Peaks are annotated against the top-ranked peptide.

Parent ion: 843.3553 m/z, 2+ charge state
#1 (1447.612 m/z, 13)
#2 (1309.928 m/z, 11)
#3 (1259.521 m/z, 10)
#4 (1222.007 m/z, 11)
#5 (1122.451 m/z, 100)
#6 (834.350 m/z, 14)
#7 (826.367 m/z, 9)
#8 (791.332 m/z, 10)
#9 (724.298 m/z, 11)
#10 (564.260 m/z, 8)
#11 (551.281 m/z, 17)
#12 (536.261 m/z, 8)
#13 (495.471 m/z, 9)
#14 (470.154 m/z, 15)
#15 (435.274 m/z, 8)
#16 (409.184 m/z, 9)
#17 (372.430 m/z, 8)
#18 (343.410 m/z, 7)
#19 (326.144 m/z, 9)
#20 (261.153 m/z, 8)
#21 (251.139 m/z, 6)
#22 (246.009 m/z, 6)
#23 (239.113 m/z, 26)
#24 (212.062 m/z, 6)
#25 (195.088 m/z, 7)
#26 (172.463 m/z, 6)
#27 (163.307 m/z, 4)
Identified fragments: 551.281 y5, 1122.451 y10, 1259.521 y11, 1447.612 y13, 724.298 y13++, 239.113 b2, 326.144 b3, 564.260 b5, 409.184 b4-H2O, 834.350 precursor-H2O++
Candidates:
1) THSTHPDDEDSGPYK (90%)
Elemental formula: C70H100N20O29 | Theoretical neutral mass: 1684.6965 Da | Mass error: -0.3 ppm | Bond coverage: 5 of 14 | Source protein: DNA-directed RNA polymerase II subunit RPB1 (POLR2A, P24928) | Protein positions: 605-619 | Taxon: Homo sapiens | Precursor neutral mass: 1684.696 Da | Residues the ladder does not order: T1-H2, P6-D10, S11-K15

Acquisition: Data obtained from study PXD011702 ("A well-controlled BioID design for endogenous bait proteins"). The sample under study is from Homo sapiens. Recorded for this sample: strain: HCT116; material: cells; treatment: doxorubicin and biotin; dose: doxorubicin 1 µM; biotin 50 µM; time: 24 h; medium: McCoy's 5A with dialyzed FBS; extract: streptavidin enrichment of biotinylated proteins. Peptides were generated by digestion with trypsin. The mass spectrometer was Q Exactive. Fragments with a clear isotope pattern were recalculated as singly charged ions.